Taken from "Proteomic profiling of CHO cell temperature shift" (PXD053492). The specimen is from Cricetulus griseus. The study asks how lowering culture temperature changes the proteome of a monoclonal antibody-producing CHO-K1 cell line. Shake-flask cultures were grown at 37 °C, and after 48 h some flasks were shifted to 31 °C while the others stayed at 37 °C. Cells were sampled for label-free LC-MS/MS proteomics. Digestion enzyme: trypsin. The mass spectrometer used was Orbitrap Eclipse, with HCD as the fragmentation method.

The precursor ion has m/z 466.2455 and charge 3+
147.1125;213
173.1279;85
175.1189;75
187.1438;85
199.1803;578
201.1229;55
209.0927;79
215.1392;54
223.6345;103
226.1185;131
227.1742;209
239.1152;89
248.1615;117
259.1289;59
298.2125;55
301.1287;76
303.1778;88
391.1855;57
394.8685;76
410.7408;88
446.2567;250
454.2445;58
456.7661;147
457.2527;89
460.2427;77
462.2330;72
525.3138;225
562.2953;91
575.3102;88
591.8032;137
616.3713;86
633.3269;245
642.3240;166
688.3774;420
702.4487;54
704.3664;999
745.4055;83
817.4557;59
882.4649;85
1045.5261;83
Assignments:
147.11	y1+
187.14	a2+
215.14	b2+
223.63	y4++
248.16	y2+
391.19	b6++
394.87	y10+++
446.26	y4+
460.24	precursor-H2O+++
591.80	y10++
616.37	y6+
633.33	y11-H2O++
642.32	y11++
745.41	y7+
882.46	y8+
1045.53	y9+
Proposed sequence: LTHYHEGLPTTK
Assignment confidence: 99%
Modifications: none
Molecular formula: C63H97N17O19
Precursor mass error: +0.0 ppm
Cleavages seen: 9 of 11
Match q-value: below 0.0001
Precursor neutral mass: 1395.715 Da
Probably mixed in: LIAAQTGTR [z=2] - y1+ 175.12, b2+ 227.17, b3+ 298.21, y5+ 562.30, y7+ 704.37, y8+ 817.46